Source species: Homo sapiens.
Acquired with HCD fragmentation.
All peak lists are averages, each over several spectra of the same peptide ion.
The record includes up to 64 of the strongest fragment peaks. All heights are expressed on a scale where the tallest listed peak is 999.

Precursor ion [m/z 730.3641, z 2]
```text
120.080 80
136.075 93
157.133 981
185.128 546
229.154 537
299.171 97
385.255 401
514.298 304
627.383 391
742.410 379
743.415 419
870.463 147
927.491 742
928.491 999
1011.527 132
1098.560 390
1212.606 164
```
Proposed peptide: ALNSM(ox)GQDLERPL
How sure: 0.99
Not ruled out: none close
Explained intensity: 67%
Bonds covered: 9 of 12
Peak annotations:
a2 157.133
b2 185.128
y2 229.154
b3 299.171
y3 385.255
y4 514.298
y5 627.383
y6 742.410
y7 870.463
y8 927.491